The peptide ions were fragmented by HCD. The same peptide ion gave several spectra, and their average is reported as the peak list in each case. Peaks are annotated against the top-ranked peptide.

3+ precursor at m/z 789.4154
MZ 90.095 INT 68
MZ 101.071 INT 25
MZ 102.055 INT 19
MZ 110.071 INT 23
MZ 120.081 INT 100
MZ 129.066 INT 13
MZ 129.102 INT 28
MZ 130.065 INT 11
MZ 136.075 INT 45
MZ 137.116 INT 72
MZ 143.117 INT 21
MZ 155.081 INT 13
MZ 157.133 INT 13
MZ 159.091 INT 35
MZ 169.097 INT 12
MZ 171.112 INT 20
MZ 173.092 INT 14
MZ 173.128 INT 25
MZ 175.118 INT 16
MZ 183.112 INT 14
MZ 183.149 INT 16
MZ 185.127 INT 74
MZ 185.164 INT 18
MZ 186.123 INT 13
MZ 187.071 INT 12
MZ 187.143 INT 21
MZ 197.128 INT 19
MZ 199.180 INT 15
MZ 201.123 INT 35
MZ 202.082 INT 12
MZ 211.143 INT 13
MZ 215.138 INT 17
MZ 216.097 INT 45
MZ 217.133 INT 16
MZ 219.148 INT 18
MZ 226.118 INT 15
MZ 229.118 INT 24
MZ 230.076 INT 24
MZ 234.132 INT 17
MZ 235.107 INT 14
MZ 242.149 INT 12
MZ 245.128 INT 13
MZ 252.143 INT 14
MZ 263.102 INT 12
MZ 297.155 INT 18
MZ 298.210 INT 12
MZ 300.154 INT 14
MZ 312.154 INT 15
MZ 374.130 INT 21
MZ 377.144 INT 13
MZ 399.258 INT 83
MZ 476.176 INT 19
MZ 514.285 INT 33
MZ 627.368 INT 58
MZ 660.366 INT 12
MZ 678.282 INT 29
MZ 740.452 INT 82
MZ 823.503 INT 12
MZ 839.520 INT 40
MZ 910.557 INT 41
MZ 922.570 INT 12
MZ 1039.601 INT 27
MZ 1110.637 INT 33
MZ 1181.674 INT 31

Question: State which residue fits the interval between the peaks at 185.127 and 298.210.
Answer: Gap of 113.083 observed, consistent with residue mass 113.084 for leucine or isoleucine (L/I).

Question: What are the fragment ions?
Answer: [(185.13, "y1"), (298.21, "y2"), (399.26, "y3"), (514.29, "y4"), (627.37, "y5"), (740.45, "y6"), (839.52, "y7"), (910.56, "y8"), (1039.60, "y9"), (1110.64, "y10"), (1181.67, "y11"), (374.13, "b4"), (300.15, "int EAV"), (377.14, "int NDF"), (102.06, "immonium E"), (120.08, "immonium F")]

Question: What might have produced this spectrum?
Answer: GSNDFVTNVDK[Label:13C(6)15N(2)]AAEAVIIDTIR[Label:13C(6)15N(4)]
Confidence: secure, 99%

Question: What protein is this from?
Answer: Nus factor SuhB (suhB, P0ADG4), residues 35 to 56.